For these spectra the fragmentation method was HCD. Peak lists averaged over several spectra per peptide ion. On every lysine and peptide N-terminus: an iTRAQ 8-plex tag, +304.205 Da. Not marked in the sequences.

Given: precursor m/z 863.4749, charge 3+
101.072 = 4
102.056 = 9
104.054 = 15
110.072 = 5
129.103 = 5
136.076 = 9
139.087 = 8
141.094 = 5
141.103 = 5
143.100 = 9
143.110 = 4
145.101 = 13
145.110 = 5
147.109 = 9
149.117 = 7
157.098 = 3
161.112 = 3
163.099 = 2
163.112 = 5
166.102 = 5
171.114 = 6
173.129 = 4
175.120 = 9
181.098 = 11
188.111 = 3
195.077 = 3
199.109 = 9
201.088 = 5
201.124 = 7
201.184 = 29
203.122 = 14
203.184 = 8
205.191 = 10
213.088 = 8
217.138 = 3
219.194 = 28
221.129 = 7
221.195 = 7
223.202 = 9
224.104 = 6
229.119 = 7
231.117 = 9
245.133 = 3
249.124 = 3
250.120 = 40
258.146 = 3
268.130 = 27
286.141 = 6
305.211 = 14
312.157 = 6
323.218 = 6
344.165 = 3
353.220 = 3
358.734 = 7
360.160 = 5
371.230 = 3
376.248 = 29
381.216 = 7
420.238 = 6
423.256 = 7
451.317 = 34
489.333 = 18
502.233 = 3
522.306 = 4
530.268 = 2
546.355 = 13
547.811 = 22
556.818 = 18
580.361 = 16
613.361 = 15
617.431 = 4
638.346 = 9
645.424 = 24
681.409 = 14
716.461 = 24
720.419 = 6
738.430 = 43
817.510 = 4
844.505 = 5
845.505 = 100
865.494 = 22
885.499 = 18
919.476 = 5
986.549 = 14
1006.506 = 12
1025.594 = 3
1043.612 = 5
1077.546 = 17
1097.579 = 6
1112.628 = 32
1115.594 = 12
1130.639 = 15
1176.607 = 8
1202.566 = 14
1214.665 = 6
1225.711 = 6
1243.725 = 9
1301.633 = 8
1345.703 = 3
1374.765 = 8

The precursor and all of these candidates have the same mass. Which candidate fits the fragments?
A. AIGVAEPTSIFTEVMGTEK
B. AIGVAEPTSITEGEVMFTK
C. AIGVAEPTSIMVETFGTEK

Pick C, AIGVAEPTSIMVETFGTEK. Matched b and y ions: 15 for A, 12 for B and 19 for C.

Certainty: firm
Matched peaks: 845.505 (b6), 738.430 (y4), 451.317 (y1), 1112.628 (b9-H2O), 376.248 (b1), 268.130 (PTS-H2O internal), 645.424 (b4), 716.461 (b5), 885.499 (y5), 489.333 (b2), 580.361 (y2), 1130.639 (b9), 104.054 (Imm-M), 681.409 (y3), 305.211 (intact tag), 203.122 (MV-CO internal), 986.549 (y6), 546.355 (b3), 1115.594 (y7), 181.098 (PT-H2O internal), 231.117 (MV internal), 199.109 (PT internal), 102.056 (Imm-E), 1243.725 (b10), 1374.765 (b11), 221.129 (TF-CO internal), 229.119 (VE internal), 201.124 (SI internal), 171.114 (IG internal), 1214.665 (y8), 286.141 (PTS internal), 720.419 (y4-H2O), 1225.711 (b10-H2O), 1097.579 (y7-H2O), 129.103 (GV-CO internal), 1043.612 (b8), 201.088 (AE internal), 360.160 (MVE internal), 617.431 (a4), 173.129 (SI-CO internal), 817.510 (a6), 157.098 (GV internal), 1345.703 (y9), 1025.594 (b8-H2O), 245.133 (IM internal), 249.124 (TF internal), 217.138 (IM-CO internal), 530.268 (PTSIM internal)